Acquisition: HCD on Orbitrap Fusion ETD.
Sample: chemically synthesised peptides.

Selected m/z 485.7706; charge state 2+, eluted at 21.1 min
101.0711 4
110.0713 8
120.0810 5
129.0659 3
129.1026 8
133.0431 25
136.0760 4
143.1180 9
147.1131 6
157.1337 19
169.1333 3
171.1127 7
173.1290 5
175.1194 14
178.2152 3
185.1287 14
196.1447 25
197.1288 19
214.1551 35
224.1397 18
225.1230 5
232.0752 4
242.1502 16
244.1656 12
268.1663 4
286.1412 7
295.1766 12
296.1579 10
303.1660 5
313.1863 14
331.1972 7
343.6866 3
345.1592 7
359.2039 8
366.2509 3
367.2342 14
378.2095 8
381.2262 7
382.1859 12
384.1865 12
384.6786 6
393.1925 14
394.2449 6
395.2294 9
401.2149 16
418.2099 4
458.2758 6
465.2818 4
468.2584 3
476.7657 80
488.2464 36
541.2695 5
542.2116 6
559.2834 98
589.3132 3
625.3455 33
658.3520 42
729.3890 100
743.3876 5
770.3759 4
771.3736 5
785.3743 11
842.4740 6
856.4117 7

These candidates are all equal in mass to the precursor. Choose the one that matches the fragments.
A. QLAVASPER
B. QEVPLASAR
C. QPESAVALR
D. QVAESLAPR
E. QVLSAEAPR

Answer: A (QLAVASPER). b and y ions matched: 9 for A, 2 for B, 2 for C, 3 for D and 3 for E.

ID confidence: 99%
Peak labels:
  101.0711 a1
  143.1180 int. AV-CO
  157.1337 int. LA-CO
  171.1127 int. AV
  175.1194 y1
  185.1287 int. LA
  214.1551 a2
  224.1397 b2-H2O
  225.1230 b2-NH3
  242.1502 b2
  295.1766 b3-H2O
  296.1579 b3-NH3
  313.1863 b3
  384.1865 y3-NH3
  394.2449 b4-H2O
  395.2294 b4-NH3
  401.2149 y3
  465.2818 b5-H2O
  476.7657 p-H2O++
  488.2464 y4
  541.2695 y5-H2O
  559.2834 y5
  658.3520 y6
  729.3890 y7
  842.4740 y8